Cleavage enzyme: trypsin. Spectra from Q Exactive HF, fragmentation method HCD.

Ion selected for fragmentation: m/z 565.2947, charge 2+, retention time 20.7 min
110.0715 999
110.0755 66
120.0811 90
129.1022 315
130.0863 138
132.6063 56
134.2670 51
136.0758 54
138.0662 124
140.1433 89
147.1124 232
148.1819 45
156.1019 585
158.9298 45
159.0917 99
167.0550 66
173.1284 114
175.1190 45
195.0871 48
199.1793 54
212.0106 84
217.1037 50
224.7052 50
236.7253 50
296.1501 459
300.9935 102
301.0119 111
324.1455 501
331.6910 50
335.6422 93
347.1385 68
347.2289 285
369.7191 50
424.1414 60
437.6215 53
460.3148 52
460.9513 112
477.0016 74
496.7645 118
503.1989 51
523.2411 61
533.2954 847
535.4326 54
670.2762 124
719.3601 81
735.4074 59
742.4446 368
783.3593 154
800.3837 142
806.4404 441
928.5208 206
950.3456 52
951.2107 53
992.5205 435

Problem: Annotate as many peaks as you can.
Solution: immonium H (110.07), y(1)-H2O+ (129.10), y(1)-NH3+ (130.09), y(1)+ (147.11), immonium W (159.09), a(2)+ (296.15), b(2)+ (324.15), b(5)++ (335.64), AQM(+15.99) internal (347.14), y(2)+ (347.23), y(3)+ (460.31), y(7)++ (496.76), b(4)+ (523.24), prec-CH4SO++ (533.30), b(5)+ (670.28), b(6)-CH4SO+ (719.36), y(5)+ (735.41), y(6)-CH4SO+ (742.44), b(6)+ (783.36), y(6)+ (806.44), y(7)-CH4SO+ (928.52), y(7)+ (992.52)

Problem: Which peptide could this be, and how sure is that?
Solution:
* HWAQM(+15.99)IK(+72.02)K 90%

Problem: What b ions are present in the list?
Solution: b2, b4, b5 and b6.

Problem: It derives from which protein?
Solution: Vitellogenin-1 (LOC113202497, A0A6J1RUH2, Frankliniella occidentalis), residues 1982 to 1989 (not unique: other genes encoding it, 7).